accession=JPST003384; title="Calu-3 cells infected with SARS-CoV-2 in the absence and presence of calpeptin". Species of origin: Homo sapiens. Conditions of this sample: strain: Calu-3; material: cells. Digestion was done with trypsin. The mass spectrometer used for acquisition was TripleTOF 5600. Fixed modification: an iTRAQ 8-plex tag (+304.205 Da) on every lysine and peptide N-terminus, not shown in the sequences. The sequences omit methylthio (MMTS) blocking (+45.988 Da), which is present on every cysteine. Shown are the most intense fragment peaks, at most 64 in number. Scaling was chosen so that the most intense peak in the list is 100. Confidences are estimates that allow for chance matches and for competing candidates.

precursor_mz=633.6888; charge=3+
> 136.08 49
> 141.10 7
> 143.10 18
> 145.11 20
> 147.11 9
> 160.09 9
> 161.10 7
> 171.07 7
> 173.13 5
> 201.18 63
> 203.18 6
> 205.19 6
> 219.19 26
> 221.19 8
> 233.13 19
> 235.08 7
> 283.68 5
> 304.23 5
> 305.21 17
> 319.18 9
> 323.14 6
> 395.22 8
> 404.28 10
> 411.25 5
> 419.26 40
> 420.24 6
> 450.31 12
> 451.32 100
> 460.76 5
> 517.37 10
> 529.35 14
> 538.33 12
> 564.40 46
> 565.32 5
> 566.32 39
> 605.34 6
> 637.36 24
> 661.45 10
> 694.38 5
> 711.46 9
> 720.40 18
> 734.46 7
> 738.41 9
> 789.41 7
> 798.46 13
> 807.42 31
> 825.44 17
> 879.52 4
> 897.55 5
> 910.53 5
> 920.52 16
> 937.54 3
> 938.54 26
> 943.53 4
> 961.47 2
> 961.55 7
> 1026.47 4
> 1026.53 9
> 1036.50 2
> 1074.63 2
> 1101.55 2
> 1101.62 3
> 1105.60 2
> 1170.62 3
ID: NFATSLYSM(ox)IK, near certain, 99%
Modifications: oxidation on M9
Chemical formula: C72[13C]14H139N19[15N]2O24S
Error: +0.7 ppm
From protein: Annexin A5 (ANXA5, P08758)
Taxon: Homo sapiens
Precursor neutral mass: 1898.045 Da
Stretches of unproven order: S8-M9
Fragment assignments: 451.32: y1, 136.08: imm Y, 564.40: y2, 419.26: b1, 566.32: b2, 807.42: b5-H2O, 938.54: b6, 637.36: b3, 720.40: b4-H2O, 305.21: intact tag, 825.44: b5, 920.52: b6-H2O, 798.46: y4, 538.33: a2, 738.41: b4, 961.55: y5, 910.53: a6, 943.53: y5-H2O, 1170.62: b8-H2O, 1074.63: y6